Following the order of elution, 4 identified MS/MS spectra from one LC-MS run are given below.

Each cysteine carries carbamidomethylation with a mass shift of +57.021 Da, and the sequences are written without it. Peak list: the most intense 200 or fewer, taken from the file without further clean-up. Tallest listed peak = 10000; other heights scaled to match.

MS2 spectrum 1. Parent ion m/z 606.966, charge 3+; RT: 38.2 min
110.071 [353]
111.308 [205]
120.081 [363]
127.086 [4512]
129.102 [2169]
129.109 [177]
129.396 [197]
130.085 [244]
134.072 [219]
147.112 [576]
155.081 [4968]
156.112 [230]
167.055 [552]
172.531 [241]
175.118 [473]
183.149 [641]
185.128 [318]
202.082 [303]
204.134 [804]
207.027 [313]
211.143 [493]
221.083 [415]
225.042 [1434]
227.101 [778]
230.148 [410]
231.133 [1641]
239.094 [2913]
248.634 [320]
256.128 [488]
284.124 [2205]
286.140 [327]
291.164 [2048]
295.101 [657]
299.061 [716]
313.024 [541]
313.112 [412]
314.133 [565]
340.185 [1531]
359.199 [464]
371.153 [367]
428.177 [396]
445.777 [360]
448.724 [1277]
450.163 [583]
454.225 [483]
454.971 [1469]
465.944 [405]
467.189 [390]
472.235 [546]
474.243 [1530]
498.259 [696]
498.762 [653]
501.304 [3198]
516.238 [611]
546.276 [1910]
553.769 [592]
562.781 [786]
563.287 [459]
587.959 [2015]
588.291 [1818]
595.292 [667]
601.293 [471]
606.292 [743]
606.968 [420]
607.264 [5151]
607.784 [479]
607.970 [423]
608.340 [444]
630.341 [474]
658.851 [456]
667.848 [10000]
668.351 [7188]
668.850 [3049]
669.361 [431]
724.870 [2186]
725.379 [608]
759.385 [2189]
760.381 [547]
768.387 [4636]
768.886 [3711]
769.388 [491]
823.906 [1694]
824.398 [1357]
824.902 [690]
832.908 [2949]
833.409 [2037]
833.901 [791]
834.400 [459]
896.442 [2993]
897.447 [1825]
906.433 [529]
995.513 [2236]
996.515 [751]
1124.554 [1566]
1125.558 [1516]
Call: GPESNPLEVHEEPLSGK
ID confidence: 99%
Formula: C78H123N21O29
Backbone bonds with an ion: 14 of 16
Protein: Raftlin (RFTN1, Q14699)
Marked peaks: 147.112 is y1, 204.134 is y2, 291.164 is y3, 501.304 is y5, 630.341 is y6, 759.385 is y7, 896.442 is y8, 448.724 is y8²⁺, 995.513 is y9, 498.259 is y9²⁺, 1124.554 is y10, 562.781 is y10²⁺, 667.848 is y12²⁺, 724.870 is y13²⁺, 768.387 is y14²⁺, 832.908 is y15²⁺, 587.959 is y16³⁺, 155.081 is b2, 284.124 is b3, 371.153 is b4, 129.102 is y1-H2O, 130.085 is y1-NH3, 553.769 is y10-H2O²⁺, 658.851 is y12-H2O²⁺, 823.906 is y15-H2O²⁺, 467.189 is b5-H2O, 127.086 is a2, 256.128 is a3, 601.293 is p-NH3³⁺, 606.968 is p³⁺, 183.149 is PL-CO internal, 202.082 is SN internal, 211.143 is PL internal, 227.101 is PE internal, 314.133 is PES internal, 340.185 is PLE internal, 428.177 is PESN internal, 454.225 is NPLE internal, 110.071 is H immonium, 498.762 is y9²⁺ M+1, 563.287 is y10²⁺ M+1, 588.291 is y16³⁺ M+1, 668.351 is y12²⁺ M+1, 668.850 is y12²⁺ M+2, 768.886 is y14²⁺ M+1, 769.388 is y14²⁺ M+2, 833.409 is y15²⁺ M+1, 897.447 is y8 M+1, 996.515 is y9 M+1, 1125.558 is y10 M+1

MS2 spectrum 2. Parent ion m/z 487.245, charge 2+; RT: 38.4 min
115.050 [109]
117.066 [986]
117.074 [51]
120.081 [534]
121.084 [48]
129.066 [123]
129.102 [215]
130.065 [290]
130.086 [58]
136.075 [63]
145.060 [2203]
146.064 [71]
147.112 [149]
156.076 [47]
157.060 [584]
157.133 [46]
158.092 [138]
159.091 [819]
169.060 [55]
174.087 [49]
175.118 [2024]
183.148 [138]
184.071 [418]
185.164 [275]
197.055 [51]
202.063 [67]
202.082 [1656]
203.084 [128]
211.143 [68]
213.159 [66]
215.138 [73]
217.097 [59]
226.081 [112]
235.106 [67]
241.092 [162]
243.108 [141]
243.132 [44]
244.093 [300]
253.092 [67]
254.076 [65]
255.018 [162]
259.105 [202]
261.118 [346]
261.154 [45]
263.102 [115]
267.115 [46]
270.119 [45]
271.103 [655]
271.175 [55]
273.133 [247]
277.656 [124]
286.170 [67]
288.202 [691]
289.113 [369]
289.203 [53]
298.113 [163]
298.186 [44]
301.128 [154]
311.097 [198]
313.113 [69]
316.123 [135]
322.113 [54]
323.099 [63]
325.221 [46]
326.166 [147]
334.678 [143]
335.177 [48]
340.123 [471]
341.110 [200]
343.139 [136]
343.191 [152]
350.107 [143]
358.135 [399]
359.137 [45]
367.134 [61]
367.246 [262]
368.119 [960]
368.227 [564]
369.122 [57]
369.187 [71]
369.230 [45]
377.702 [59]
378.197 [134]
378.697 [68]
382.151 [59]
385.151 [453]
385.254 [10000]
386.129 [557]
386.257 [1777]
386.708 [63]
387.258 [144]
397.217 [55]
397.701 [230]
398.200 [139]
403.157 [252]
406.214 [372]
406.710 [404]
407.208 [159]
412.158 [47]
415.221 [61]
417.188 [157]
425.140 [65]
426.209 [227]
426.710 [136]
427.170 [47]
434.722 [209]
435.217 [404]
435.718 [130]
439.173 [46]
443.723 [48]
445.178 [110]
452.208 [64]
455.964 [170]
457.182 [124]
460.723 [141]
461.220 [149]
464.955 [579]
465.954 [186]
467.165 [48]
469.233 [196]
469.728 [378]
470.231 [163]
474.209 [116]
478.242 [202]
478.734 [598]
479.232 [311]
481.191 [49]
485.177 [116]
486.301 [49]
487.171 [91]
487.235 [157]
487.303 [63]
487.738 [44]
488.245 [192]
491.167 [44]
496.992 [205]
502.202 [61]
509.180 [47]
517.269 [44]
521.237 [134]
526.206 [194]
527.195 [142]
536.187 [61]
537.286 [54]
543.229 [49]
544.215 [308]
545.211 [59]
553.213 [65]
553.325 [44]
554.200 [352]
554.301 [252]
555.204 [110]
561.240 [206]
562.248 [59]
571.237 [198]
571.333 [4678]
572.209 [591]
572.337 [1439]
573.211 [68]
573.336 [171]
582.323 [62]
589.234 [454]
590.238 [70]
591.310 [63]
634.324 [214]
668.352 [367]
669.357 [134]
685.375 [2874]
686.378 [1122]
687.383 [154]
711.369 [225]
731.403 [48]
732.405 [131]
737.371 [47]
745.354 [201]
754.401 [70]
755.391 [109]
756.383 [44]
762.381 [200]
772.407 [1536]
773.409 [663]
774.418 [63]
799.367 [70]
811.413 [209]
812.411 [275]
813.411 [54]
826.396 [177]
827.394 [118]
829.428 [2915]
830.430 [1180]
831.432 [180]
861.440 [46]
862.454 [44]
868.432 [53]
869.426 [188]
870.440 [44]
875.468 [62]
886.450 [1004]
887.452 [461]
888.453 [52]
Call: SGGSNWPLR
ID confidence: 99%
Formula: C42H64N14O13
Backbone bonds with an ion: 8 of 8
Protein: Arylsulfatase I (ARSI, Q5FYB1)
Marked peaks: 175.118 is y1, 288.202 is y2, 385.254 is y3, 571.333 is y4, 286.170 is y4²⁺, 685.375 is y5, 343.191 is y5²⁺, 772.407 is y6, 386.708 is y6²⁺, 829.428 is y7, 415.221 is y7²⁺, 886.450 is y8, 145.060 is b2, 202.082 is b3, 289.113 is b4, 403.157 is b5, 589.234 is b6, 799.367 is b8, 158.092 is y1-NH3, 271.175 is y2-NH3, 367.246 is y3-H2O, 368.227 is y3-NH3, 553.325 is y4-H2O, 554.301 is y4-NH3, 277.656 is y4-NH3²⁺, 668.352 is y5-NH3, 334.678 is y5-NH3²⁺, 754.401 is y6-H2O, 377.702 is y6-H2O²⁺, 378.197 is y6-NH3²⁺, 811.413 is y7-H2O, 406.214 is y7-H2O²⁺, 868.432 is y8-H2O, 869.426 is y8-NH3, 434.722 is y8-H2O²⁺, 435.217 is y8-NH3²⁺, 184.071 is b3-H2O, 271.103 is b4-H2O, 386.129 is b5-NH3, 572.209 is b6-NH3, 117.066 is a2, 174.087 is a3, 261.118 is a4, 561.240 is a6, 478.242 is p-H2O²⁺, 478.734 is p-NH3²⁺, 115.050 is GG internal, 183.148 is PL-CO internal, 211.143 is PL internal, 241.092 is GSN-H2O internal, 259.105 is GSN internal, 273.133 is NW-CO internal, 301.128 is NW internal, 316.123 is GGSN internal, 445.178 is GSNW internal, 159.091 is W immonium, 146.064 is b2 M+1, 203.084 is b3 M+1, 289.203 is y2 M+1, 335.177 is y5-NH3²⁺ M+1, 369.230 is y3-NH3 M+1, 378.697 is y6-NH3²⁺ M+1, 386.257 is y3 M+1, 387.258 is y3 M+2, 435.718 is y8-NH3²⁺ M+1, 479.232 is p-NH3²⁺ M+1, 562.248 is a6 M+1, 572.337 is y4 M+1, 573.211 is b6-NH3 M+1, 573.336 is y4 M+2, 590.238 is b6 M+1, 669.357 is y5-NH3 M+1, 686.378 is y5 M+1, 687.383 is y5 M+2, 773.409 is y6 M+1, 774.418 is y6 M+2, 830.430 is y7 M+1, 831.432 is y7 M+2, 887.452 is y8 M+1, 888.453 is y8 M+2

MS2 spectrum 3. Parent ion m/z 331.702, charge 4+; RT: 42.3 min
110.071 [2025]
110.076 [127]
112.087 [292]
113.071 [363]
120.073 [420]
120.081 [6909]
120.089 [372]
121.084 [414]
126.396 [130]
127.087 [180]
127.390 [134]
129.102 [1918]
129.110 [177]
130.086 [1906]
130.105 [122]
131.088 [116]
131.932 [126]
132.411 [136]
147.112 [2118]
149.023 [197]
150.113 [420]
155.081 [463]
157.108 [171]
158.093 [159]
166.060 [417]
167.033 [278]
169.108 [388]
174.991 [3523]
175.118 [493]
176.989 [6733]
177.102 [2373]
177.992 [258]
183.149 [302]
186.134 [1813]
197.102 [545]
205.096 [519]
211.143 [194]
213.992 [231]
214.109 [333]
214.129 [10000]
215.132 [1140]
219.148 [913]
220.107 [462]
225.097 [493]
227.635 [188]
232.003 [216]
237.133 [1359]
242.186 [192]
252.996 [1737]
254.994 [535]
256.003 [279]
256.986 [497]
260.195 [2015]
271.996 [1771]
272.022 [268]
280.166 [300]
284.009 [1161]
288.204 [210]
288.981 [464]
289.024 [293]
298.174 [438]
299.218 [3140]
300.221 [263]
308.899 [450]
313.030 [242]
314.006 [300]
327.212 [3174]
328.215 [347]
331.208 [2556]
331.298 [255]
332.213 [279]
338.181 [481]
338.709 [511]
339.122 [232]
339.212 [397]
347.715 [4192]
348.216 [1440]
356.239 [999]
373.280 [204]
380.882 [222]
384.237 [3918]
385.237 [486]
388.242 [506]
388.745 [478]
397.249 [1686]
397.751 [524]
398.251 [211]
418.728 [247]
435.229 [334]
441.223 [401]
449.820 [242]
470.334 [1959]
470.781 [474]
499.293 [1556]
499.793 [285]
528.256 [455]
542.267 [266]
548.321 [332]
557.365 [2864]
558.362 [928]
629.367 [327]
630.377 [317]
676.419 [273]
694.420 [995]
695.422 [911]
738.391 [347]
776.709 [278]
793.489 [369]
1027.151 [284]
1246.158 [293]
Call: RGLGFVHSPLLK
ID confidence: 99%
Formula: C62H102N18O14
Backbone bonds with an ion: 10 of 11
Protein: Arylsulfatase I (ARSI, Q5FYB1)
Marked peaks: 147.112 is y1, 260.195 is y2, 373.280 is y3, 470.334 is y4, 557.365 is y5, 694.420 is y6, 347.715 is y6²⁺, 793.489 is y7, 397.249 is y7²⁺, 470.781 is y8²⁺, 499.293 is y9²⁺, 214.129 is b2, 327.212 is b3, 384.237 is b4, 129.102 is y1-H2O, 130.086 is y1-NH3, 242.186 is y2-H2O, 676.419 is y6-H2O, 338.709 is y6-H2O²⁺, 388.242 is y7-H2O²⁺, 197.102 is b2-NH3, 418.728 is b8-H2O²⁺, 186.134 is a2, 299.218 is a3, 356.239 is a4, 177.102 is GF-CO internal, 183.149 is PL-CO internal, 205.096 is GF internal, 211.143 is PL internal, 225.097 is HS internal, 237.133 is VH internal, 280.166 is SPL-H2O internal, 298.174 is SPL internal, 441.223 is GFVH internal, 110.071 is H immonium, 112.087 is R-NH3 immonium, 120.081 is F immonium, 121.084 is F immonium M+1, 130.105 is y1-H2O M+1, 131.088 is y1-NH3 M+1, 215.132 is b2 M+1, 300.221 is a3 M+1, 328.215 is b3 M+1, 339.212 is y6-H2O²⁺ M+1, 348.216 is y6²⁺ M+1, 385.237 is b4 M+1, 388.745 is y7-H2O²⁺ M+1, 397.751 is y7²⁺ M+1, 398.251 is y7²⁺ M+2, 499.793 is y9²⁺ M+1, 695.422 is y6 M+1

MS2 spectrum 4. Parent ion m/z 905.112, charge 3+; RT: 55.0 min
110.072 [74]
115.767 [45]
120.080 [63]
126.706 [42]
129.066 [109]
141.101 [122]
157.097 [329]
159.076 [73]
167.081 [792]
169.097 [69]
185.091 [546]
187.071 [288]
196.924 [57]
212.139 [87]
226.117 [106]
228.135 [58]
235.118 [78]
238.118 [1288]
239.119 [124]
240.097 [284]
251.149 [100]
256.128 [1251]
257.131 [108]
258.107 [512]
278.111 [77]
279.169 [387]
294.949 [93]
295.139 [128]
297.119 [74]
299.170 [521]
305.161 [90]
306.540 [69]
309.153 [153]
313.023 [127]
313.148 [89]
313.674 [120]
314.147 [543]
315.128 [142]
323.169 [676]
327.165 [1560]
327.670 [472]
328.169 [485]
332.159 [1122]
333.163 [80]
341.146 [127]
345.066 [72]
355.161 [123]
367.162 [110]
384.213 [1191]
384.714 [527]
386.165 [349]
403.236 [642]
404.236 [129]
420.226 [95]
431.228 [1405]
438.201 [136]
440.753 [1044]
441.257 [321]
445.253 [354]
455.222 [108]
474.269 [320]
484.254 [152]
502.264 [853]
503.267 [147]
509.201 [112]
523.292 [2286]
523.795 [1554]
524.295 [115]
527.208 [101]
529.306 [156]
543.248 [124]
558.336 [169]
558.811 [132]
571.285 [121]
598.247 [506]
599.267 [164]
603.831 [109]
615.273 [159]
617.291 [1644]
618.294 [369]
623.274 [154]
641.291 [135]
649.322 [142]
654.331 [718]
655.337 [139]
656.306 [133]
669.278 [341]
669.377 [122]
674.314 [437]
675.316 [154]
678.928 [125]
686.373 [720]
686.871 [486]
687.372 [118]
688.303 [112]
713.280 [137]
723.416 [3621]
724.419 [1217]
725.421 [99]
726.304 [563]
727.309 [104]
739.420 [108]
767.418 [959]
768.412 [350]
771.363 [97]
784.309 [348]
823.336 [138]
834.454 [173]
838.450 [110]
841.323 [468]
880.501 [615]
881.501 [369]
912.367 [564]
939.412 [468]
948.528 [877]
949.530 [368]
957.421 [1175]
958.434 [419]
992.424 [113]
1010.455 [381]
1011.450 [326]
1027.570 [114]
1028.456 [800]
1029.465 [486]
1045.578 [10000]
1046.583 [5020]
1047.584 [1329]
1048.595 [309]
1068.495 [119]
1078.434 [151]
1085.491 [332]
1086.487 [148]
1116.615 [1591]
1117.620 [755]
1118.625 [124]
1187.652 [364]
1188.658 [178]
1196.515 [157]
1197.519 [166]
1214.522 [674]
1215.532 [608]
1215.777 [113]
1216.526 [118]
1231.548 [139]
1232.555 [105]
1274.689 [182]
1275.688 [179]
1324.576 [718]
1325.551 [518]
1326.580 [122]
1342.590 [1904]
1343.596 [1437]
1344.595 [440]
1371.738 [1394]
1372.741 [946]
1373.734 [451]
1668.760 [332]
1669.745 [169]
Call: PSFVADGPGEAGEQPSAAPPQPPHIIF
ID confidence: 99%
Formula: C124H181N31O38
Backbone bonds with an ion: 20 of 26
Protein: Arylsulfatase I (ARSI, Q5FYB1)
Marked peaks: 279.169 is y2, 529.306 is y4, 723.416 is y6, 948.528 is y8, 1045.578 is y9, 523.292 is y9²⁺, 1116.615 is y10, 558.811 is y10²⁺, 1187.652 is y11, 1274.689 is y12, 1371.738 is y13, 686.373 is y13²⁺, 185.091 is b2, 332.159 is b3, 431.228 is b4, 502.264 is b5, 617.291 is b6, 674.314 is b7, 771.363 is b8, 957.421 is b10, 1028.456 is b11, 1085.491 is b12, 1214.522 is b13, 1342.590 is b14, 1668.760 is b18, 834.454 is y7-NH3, 167.081 is b2-H2O, 314.147 is b3-H2O, 484.254 is b5-H2O, 656.306 is b7-H2O, 939.412 is b10-H2O, 1010.455 is b11-H2O, 1196.515 is b13-H2O, 1324.576 is b14-H2O, 1325.551 is b14-NH3, 157.097 is a2, 474.269 is a5, 129.066 is AG internal, 141.101 is AP-CO internal, 159.076 is SA internal, 169.097 is AP internal, 187.071 is AD internal, 226.117 is QP internal, 235.118 is PH internal, 238.118 is PSA-H2O internal, 240.097 is EQ-H2O internal, 251.149 is HI internal, 256.128 is PSA internal, 258.107 is EQ internal, 295.139 is QPS-H2O internal, 297.119 is GEQ-H2O internal, 313.148 is QPS internal, 315.128 is GEQ internal, 323.169 is PPQ internal, 327.165 is PSAA internal, 341.146 is ADGP internal, 355.161 is EQP internal, 386.165 is AGEQ internal, 420.226 is PPQP internal, 445.253 is PPHI internal, 558.336 is PPHII internal, 654.331 is PPQPPH internal, 110.072 is H immonium, 120.080 is F immonium, 239.119 is PSA-H2O internal M+1, 257.131 is PSA internal M+1, 328.169 is PSAA internal M+1, 333.163 is b3 M+1, 503.267 is b5 M+1, 523.795 is y9²⁺ M+1, 524.295 is y9²⁺ M+2, 618.294 is b6 M+1, 655.337 is PPQPPH internal M+1, 675.316 is b7 M+1, 686.871 is y13²⁺ M+1, 687.372 is y13²⁺ M+2, 724.419 is y6 M+1, 725.421 is y6 M+2, 949.530 is y8 M+1, 1011.450 is b11-H2O M+1, 1029.465 is b11 M+1, 1046.583 is y9 M+1, 1047.584 is y9 M+2, 1048.595 is y9 M+3, 1086.487 is b12 M+1, 1117.620 is y10 M+1, 1118.625 is y10 M+2, 1188.658 is y11 M+1, 1197.519 is b13-H2O M+1, 1215.532 is b13 M+1, 1216.526 is b13 M+2, 1275.688 is y12 M+1, 1343.596 is b14 M+1, 1344.595 is b14 M+2, 1372.741 is y13 M+1, 1373.734 is y13 M+2

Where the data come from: Derived from Homo sapiens. Spectra were acquired by HCD fragmentation.